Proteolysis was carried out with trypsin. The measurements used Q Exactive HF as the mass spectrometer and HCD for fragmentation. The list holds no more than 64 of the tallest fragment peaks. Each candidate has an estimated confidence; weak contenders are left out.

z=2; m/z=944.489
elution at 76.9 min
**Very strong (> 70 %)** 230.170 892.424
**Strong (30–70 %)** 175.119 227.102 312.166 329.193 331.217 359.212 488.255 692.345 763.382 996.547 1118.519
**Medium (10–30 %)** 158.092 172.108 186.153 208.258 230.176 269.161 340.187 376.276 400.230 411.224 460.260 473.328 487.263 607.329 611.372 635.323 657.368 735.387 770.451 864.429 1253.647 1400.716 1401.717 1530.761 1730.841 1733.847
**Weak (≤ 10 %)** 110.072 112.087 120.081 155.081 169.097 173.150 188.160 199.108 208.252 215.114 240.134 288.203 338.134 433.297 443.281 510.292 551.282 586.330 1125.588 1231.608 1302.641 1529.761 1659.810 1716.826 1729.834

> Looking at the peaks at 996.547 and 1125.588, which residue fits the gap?
The residue mass of glutamate (E) is 129.043, which matches the gap of 129.041.

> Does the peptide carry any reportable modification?
Yes, the peptide bears a TMT 6/10/11-plex tag on the N-terminus.

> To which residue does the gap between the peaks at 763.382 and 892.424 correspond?
The spacing of 129.042 matches glutamate (E), whose residue mass is 129.043.

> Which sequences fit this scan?
[TMT6plex]-EEFGAEPELAVSAPGR (prob. 0.99)

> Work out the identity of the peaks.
[(175.119, "y_1+"), (329.193, "y_3+"), (400.230, "y_4+"), (487.263, "y_5+"), (586.330, "y_6+"), (657.368, "y_7+"), (770.451, "y_8+"), (996.547, "y_10+"), (1125.588, "y_11+"), (1253.647, "y_13+"), (1400.716, "y_14+"), (1529.761, "y_15+"), (359.212, "b_1+"), (488.255, "b_2+"), (635.323, "b_3+"), (692.345, "b_4+"), (763.382, "b_5+"), (892.424, "b_6+"), (1118.519, "b_8+"), (1231.608, "b_9+"), (1302.641, "b_10+"), (1401.717, "b_11+"), (158.092, "y_1-NH3+"), (215.114, "y_2-NH3+"), (312.166, "y_3-NH3+"), (331.217, "a_1+"), (460.260, "a_2+"), (607.329, "a_3+"), (735.387, "a_5+"), (864.429, "a_6+"), (155.081, "internal-PG"), (169.097, "internal-AP"), (199.108, "internal-EP-CO"), (227.102, "internal-EP"), (340.187, "internal-PEL"), (411.224, "internal-PELA"), (510.292, "internal-PELAV"), (112.087, "imm(R-NH3)"), (120.081, "imm(F)"), (230.170, "whole tag"), (1530.761, "y_15+ isotope")]

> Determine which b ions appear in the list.
b1, b2, b3, b4, b5, b6, b8, b9, b10 and b11.

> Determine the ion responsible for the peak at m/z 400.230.
Peak at m/z 400.230, assigned y_4+: the last 4 residues (APGR), charge 1+.